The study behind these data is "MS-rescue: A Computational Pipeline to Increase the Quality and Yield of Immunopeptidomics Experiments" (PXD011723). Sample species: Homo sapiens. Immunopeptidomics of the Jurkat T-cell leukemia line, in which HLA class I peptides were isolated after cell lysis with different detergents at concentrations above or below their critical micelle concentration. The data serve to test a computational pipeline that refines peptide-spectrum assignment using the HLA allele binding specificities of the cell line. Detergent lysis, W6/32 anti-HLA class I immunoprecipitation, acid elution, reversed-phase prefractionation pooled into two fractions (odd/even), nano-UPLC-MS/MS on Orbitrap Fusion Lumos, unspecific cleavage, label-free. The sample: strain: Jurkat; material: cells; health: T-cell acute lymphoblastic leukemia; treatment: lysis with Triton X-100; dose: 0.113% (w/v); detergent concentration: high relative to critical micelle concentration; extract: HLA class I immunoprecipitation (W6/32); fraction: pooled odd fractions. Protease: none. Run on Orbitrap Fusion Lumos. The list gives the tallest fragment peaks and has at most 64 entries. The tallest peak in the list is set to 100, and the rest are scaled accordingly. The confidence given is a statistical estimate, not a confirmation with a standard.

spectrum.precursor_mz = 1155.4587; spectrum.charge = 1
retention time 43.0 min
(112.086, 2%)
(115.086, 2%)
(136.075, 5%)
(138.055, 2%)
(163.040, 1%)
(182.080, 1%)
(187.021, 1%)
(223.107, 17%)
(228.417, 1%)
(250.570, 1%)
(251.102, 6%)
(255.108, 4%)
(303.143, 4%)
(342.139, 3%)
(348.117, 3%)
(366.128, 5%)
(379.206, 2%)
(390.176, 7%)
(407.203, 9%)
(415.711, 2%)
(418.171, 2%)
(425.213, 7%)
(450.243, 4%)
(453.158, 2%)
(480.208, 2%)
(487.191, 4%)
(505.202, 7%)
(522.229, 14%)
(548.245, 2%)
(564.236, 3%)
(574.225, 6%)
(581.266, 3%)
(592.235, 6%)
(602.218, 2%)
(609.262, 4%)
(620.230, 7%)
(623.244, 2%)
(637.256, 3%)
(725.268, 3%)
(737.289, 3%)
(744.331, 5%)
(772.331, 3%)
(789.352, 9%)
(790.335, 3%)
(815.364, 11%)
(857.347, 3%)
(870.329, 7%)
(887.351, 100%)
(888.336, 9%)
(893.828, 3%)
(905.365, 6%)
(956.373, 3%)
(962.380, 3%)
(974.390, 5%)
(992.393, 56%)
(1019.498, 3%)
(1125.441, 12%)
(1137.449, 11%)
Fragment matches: y1 +Y at 182.080, y7 at 905.365, b2 +SY at 251.102, b3 +R at 407.203, b4 +D at 522.229, b5 +S at 609.262, b6 +Y at 772.331, b7 +D at 887.351, b8 +S at 974.390, y3-H2O at 366.128, y7-NH3 at 888.336, b4-NH3 at 505.202, b5-NH3 at 592.235, b7-NH3 at 870.329, b8-H2O at 956.373, a2 at 223.107, a3 at 379.206, a5 at 581.266, a6 at 744.331, parent-H2O at 1137.449, internal SYDS at 453.158, immonium R-NH3 at 112.086, immonium Y at 136.075
Call: SYRDSYDSY - confident
Theoretical neutral mass: 1154.4516 Da | Precursor mass error: -0.2 ppm | Bonds covered: 7 of 8 | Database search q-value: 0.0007 | From protein: Cold-inducible RNA-binding protein (CIRBP, Q14011) | Protein positions: 159-167 | Taxon: Homo sapiens | Precursor neutral mass: 1154.451 Da